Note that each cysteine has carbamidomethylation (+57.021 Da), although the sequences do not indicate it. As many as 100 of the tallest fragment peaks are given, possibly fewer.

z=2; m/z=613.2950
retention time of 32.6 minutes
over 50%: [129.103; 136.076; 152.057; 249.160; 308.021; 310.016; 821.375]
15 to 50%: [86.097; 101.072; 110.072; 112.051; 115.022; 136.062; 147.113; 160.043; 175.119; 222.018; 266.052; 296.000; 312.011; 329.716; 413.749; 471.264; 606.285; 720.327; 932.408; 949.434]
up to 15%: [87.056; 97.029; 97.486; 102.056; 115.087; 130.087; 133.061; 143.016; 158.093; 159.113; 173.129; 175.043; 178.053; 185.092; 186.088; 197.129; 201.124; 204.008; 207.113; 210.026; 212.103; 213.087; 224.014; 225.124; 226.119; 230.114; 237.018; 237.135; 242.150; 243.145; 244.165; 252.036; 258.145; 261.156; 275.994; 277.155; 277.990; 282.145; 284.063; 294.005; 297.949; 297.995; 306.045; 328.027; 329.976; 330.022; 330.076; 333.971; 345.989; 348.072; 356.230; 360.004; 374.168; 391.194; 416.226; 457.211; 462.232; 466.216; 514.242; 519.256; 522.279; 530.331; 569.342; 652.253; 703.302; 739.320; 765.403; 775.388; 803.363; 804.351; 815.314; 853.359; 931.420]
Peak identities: y1 at 175.119, y3 at 391.194, y4 at 462.232, y5 at 519.256, y6 at 606.285, y7 at 720.327, y8 at 821.375, y9 at 949.434, b2 at 277.155, y1-NH3 at 158.093, y3-NH3 at 374.168, y7-NH3 at 703.302, y8-H2O at 803.363, y8-NH3 at 804.351, y9-H2O at 931.420, y9-NH3 at 932.408, y9-H2O²⁺ at 466.216, a2 at 249.160, immonium L/I at 86.097, immonium N at 87.056, immonium Q at 101.072, immonium E at 102.056, immonium Y at 136.076
Candidate peptides:
* YLQTNSGASER 99%
Modified residues: none | Chemical formula: C50H80N16O20 | Precursor mass error: +1.6 ppm | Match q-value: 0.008 | Observed mass: 1224.575 Da | Order not fixed by the main ion series: Y1-L2, S9-E10

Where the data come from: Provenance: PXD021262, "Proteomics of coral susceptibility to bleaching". Digestion: trypsin. Note that the data were acquired on Q Exactive with HCD fragmentation.